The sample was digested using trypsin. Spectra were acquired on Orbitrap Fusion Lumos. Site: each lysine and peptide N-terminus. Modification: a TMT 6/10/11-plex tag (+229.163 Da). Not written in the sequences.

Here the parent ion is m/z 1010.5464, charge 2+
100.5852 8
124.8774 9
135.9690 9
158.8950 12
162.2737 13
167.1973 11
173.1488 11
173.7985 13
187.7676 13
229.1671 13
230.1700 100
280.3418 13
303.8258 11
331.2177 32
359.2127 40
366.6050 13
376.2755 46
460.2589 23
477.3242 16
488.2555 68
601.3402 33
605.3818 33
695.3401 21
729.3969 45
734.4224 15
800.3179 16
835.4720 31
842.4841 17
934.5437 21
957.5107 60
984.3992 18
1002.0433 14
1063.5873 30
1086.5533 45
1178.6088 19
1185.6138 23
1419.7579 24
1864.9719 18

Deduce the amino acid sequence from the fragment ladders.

Precursor record: m/z 1010.5464 | charge 2+ | neutral mass 2019.078 Da.

y series (read from the C-terminus; start 19.018, water plus a proton):
y1 376.2755: +357.2577 = K(+229.16)
y2 477.3242: +101.0487 = T
y3 605.3818: +128.0576 = Q
y4 734.4224: +129.0406 = E
y5 835.4720: +101.0496 = T
y6 934.5437: +99.0717 = V
y7 1063.5873: +129.0436 = E
y8 1178.6088: +115.0215 = D
y10 1419.7579: +241.1491 = a gap that fits L/I + Q (order open)
What remains between the final y ion and the whole peptide (MH+)? 600.33 = a gap (residues unknown)

Start at 1.007 (a proton) and follow the b series from the N-terminus:
b1 359.2127: +358.2054 = E with the terminal +229.16
b2 488.2555: +129.0428 = E
b3 601.3402: +113.0847 = L/I
b4 729.3969: +128.0567 = Q
b5 842.4841: +113.0872 = L/I
b6 957.5107: +115.0266 = D
b7 1086.5533: +129.0426 = E
b8 1185.6138: +99.0605 = V

Peptide: EEIQLDEVTEQTK | calculated mass: 2019.078 Da. The steps do not tell L from I, so the letters chosen there are not shown by the ladders.

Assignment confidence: 0.99
Identified fragments: 230.17 -> cleaved tag, 331.22 -> a1, 359.21 -> b1, 376.28 -> y1, 460.26 -> a2, 477.32 -> y2, 488.26 -> b2, 601.34 -> b3, 605.38 -> y3, 729.40 -> b4, 734.42 -> y4, 835.47 -> y5, 842.48 -> b5, 934.54 -> y6, 957.51 -> b6, 1063.59 -> y7, 1086.55 -> b7, 1178.61 -> y8, 1185.61 -> b8, 1419.76 -> y10